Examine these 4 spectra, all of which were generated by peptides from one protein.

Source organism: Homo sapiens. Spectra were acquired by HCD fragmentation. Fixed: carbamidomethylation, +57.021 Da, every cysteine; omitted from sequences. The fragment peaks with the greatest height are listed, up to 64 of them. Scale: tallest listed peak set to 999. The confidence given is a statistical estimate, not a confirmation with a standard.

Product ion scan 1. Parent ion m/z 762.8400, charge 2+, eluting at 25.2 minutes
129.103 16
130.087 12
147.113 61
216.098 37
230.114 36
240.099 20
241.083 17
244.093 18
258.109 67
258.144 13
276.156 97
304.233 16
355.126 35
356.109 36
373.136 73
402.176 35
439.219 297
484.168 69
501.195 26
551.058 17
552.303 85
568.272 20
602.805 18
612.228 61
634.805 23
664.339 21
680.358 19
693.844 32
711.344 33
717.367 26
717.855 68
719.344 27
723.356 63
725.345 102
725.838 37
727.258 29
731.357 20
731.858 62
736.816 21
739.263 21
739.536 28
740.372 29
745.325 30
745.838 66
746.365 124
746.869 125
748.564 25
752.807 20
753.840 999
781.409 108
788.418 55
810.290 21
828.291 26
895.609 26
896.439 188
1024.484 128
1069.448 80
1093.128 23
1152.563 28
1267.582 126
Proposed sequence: QEDQQDTQIYEK - 0.90
Matched peaks:
- y1-H2O, 129.103
- y1-NH3, 130.087
- y1, 147.113
- int DQ-CO, 216.098
- a2, 230.114
- b2-H2O, 240.099
- b2-NH3, 241.083
- int DQ, 244.093
- b2, 258.109
- y2-H2O, 258.144
- y2, 276.156
- b3-H2O, 355.126
- b3-NH3, 356.109
- b3, 373.136
- y3, 439.219
- b4-NH3, 484.168
- b4, 501.195
- y4, 552.303
- y9-NH3^2, 568.272
- b5-NH3, 612.228
- y5, 680.358
- b6-NH3, 727.258
- prec-H2O^2, 753.840
- y6, 781.409
- y7, 896.439
- b9-NH3, 1069.448
- y9, 1152.563
- y10, 1267.582

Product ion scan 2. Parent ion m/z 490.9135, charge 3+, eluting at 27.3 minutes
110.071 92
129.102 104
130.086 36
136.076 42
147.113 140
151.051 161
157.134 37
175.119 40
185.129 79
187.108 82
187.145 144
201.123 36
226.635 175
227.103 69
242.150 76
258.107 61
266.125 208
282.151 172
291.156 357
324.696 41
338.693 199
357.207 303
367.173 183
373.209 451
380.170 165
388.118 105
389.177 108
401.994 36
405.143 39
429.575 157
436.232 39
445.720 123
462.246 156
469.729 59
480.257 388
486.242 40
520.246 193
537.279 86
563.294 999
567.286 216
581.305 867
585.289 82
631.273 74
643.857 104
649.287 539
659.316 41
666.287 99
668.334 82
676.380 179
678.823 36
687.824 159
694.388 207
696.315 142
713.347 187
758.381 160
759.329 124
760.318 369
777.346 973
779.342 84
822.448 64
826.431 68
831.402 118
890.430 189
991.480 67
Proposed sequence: HQTITIQEM(ox)PEK - 0.99
Matched peaks:
- immonium H, 110.071
- y1-H2O, 129.102
- y1-NH3, 130.086
- y1, 147.113
- y3^2, 187.108
- int PE, 227.103
- int IQ, 242.150
- int QE, 258.107
- b2, 266.125
- b5-H2O^2, 282.151
- b5^2, 291.156
- b6-H2O^2, 338.693
- b3, 367.173
- y3, 373.209
- y6-H2O^2, 380.170
- y6^2, 389.177
- int QEM(ox), 405.143
- y7^2, 445.720
- b4-H2O, 462.246
- b4, 480.257
- y4, 520.246
- b5-H2O, 563.294
- b5, 581.305
- y5-CH4SO, 585.289
- y5-H2O, 631.273
- y5, 649.287
- b6-H2O, 676.380
- b6, 694.388
- y6-CH4SO, 713.347
- y6-H2O, 759.329
- y6-NH3, 760.318
- y6, 777.346
- b7, 822.448
- y7-CH4SO, 826.431
- y7, 890.430
- y8, 991.480

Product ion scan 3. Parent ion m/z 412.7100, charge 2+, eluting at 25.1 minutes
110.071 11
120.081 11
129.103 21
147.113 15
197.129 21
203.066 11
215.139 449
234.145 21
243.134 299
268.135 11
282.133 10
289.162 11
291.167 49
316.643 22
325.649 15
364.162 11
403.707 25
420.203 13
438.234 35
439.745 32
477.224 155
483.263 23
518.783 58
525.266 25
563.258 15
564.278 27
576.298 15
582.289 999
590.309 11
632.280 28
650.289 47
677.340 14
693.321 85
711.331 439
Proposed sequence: LEGSFGSK - 0.99
Matched peaks:
- immonium F, 120.081
- y1-H2O, 129.103
- y1, 147.113
- a2, 215.139
- y2, 234.145
- b2, 243.134
- y3, 291.167
- prec-H2O^2, 403.707
- y4, 438.234
- y5, 525.266
- y6-H2O, 564.278
- y6, 582.289
- y7-H2O, 693.321
- y7, 711.331

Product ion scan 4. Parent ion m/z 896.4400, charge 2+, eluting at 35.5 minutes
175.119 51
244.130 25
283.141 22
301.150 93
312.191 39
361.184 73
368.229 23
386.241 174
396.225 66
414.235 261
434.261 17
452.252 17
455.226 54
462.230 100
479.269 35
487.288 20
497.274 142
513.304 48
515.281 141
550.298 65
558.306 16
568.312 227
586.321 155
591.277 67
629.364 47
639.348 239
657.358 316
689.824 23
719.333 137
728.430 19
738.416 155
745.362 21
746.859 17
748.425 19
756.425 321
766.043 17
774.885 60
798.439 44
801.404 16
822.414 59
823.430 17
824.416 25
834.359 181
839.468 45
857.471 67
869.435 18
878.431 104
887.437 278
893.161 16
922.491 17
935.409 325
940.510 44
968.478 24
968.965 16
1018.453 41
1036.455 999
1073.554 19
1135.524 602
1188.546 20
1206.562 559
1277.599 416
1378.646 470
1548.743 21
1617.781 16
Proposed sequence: SGVGLTAAVTTDQETGER - 0.99
Matched peaks:
- y1, 175.119
- b3, 244.130
- b4-H2O, 283.141
- b4, 301.150
- y3, 361.184
- a5, 386.241
- b5-H2O, 396.225
- b5, 414.235
- y4, 462.230
- a6, 487.288
- b6-H2O, 497.274
- b6, 515.281
- b7-H2O, 568.312
- b7, 586.321
- y5, 591.277
- a8, 629.364
- b8-H2O, 639.348
- b8, 657.358
- y13^2, 689.824
- y6, 719.333
- a9, 728.430
- b9-H2O, 738.416
- b9, 756.425
- y15^2, 774.885
- y16^2, 824.416
- y7, 834.359
- b10-H2O, 839.468
- b10, 857.471
- prec-H2O^2, 887.437
- y8, 935.409
- b11-H2O, 940.510
- y9-H2O, 1018.453
- y9, 1036.455
- b12, 1073.554
- y10, 1135.524
- y11-H2O, 1188.546
- y11, 1206.562
- y12, 1277.599
- y13, 1378.646
- y15, 1548.743

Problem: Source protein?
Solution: DNA replication licensing factor MCM3 (MCM3, P25205).

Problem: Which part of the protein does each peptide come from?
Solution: LEGSFGSK (102-109), HQTITIQEMPEK (196-207), SGVGLTAAVTTDQETGER (374-391), QEDQQDTQIYEK (536-547).

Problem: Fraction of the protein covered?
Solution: The covered part amounts to 50 of 808 residues (6%).